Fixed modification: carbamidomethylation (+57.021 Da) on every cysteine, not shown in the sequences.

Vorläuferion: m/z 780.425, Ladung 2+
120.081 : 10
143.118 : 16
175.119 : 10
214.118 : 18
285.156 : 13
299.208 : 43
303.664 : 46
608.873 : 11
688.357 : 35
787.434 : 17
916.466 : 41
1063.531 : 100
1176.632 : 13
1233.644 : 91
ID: VGGIGLFEVAEEAIR
Probability correct: 99%
Not ruled out: none found
Mods: none
Chemical formula: C70H114N18O22
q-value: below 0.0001
Observed mass: 1558.835 Da
Order not fixed by the main ion series: V1-G3, A10-I14
Assignments: 175.119 = y(1); 688.357 = y(6); 787.434 = y(7); 916.466 = y(8); 1063.531 = y(9); 1176.632 = y(10); 1233.644 = y(11); 214.118 = b(3); 285.156 = internal GGIG; 120.081 = Imm-F

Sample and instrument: The sample is from Burkholderia sp. H5.7(2011). Sample conditions: strain: SRS-46; genome: SAMN08567954; material: cells; treatment: untreated (no uranium); dose: 0 µM uranium; time: 1 day; medium: 4 M medium with 0.04% yeast extract. Cleaved with trypsin. Measured on Q Exactive.